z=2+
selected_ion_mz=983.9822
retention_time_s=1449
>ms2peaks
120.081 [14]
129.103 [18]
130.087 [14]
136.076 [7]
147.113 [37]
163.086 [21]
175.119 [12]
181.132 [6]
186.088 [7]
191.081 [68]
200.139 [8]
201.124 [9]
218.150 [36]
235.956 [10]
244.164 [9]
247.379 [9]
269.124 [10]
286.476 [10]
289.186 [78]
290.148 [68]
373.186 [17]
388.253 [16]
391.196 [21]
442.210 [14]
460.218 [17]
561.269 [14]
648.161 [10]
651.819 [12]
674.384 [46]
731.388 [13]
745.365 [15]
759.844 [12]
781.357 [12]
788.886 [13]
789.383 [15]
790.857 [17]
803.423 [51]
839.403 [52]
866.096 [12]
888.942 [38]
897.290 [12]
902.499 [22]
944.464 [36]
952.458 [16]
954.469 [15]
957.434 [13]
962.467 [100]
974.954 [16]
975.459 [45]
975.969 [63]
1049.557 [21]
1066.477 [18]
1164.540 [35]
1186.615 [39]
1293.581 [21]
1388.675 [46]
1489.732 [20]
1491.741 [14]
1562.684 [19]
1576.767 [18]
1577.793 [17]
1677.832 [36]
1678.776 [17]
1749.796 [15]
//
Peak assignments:
y1 +K: 147.113
y2 +A: 218.150
y3 +A: 289.186
y4 +V: 388.253
y7 +GQT: 674.384
y8 +E: 803.423
y9 +V: 902.499
y10 +F: 1049.557
y11 +H: 1186.615
y13 +SD: 1388.675
y14 +T: 1489.732
y14^2+: 745.365
y15 +S: 1576.767
y15^2+: 788.886
y16 +T: 1677.832
y16^2+: 839.403
y17^2+ +V: 888.942
b1 +[+43.0058]-F: 191.081
b2 +V: 290.148
b3 +T: 391.196
b10: 1164.540
b11 +E: 1293.581
b15: 1678.776
b16 +A: 1749.796
y1-H2O: 129.103
y1-NH3: 130.087
y2-H2O: 200.139
y2-NH3: 201.124
b3-H2O: 373.186
b4-H2O: 460.218
b5-H2O: 561.269
b14-NH3: 1562.684
b14-H2O^2+: 781.357
a1: 163.086
precursor-NH3^2+: 975.459
internal GQ: 186.088
F immonium: 120.081
y15^2+ 13C: 789.383
precursor-NH3^2+ 13C: 975.969
Ranking:
  [+43.0058]-FVTSTSDHFVEGQTVAAK 99%
Calculated mass: 1965.9432 Da | Error: +3.4 ppm | From protein: Protein RRP5 homolog (PDCD11, Q14690) | Observed mass: 1965.950 Da | Order not shown by the fragments: S6-D7, G12-T14

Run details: The analysed material came from Homo sapiens. The sample: run type: fraction series; strain: HEK293; material: cells; fraction: 06. Cleaved with trypsin. Note that fragmentation was by HCD.